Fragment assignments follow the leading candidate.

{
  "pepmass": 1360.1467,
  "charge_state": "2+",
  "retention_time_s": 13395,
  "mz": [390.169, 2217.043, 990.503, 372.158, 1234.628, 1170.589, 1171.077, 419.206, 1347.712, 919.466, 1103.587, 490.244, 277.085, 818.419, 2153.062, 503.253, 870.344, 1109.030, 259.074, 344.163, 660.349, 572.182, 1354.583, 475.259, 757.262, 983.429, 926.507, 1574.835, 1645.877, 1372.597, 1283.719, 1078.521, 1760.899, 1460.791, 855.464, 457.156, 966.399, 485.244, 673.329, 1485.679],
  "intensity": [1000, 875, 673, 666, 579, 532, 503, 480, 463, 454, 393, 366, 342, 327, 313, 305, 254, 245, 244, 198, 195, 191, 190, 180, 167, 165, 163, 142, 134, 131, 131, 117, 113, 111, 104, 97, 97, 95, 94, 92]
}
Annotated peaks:
419.206  y3 +PM[+15.9949]R
490.244  y4 +A
660.349  y6 +GI
818.419  y8 +GT
919.466  y9 +T
990.503  y10 +A
1103.587  y11 +L
1234.628  y12 +M
1347.712  y13 +I
1460.791  y14 +I
1574.835  y15 +N
1645.877  y16 +A
1760.899  y17 +D
2217.043  y21
1109.030  y21(2+)
277.085  b2 +EM[+15.9949]
390.169  b3 +L
503.253  b4 +L
1372.597  b12
1485.679  b13 +I
855.464  y9-CH4SO
926.507  y10-CH4SO
1283.719  y13-CH4SO
2153.062  y21-CH4SO
259.074  b2-H2O
372.158  b3-H2O
485.244  b4-H2O
1354.583  b12-H2O
475.259  a4
457.156  int. PDDE
572.182  int. PDDED
Sequence: EM[+15.9949]LLPDDEDANIIMLATGTGIAPM[+15.9949]R
Probability: 99%
Modified residues: oxidation on M2 and oxidation on M24
Explained intensity: 82%
Bonds covered: 16 of 24
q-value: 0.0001
Order not shown by the fragments: E1-M2, P5-E8, G18-T19, G20-I21, P23-R25

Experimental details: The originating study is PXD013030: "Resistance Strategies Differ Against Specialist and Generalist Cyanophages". Sample conditions: organism: Synechococcus; treatment: cyanophage infection. The digest was prepared with trypsin. MS instrument: Q Exactive | fragmentation: HCD.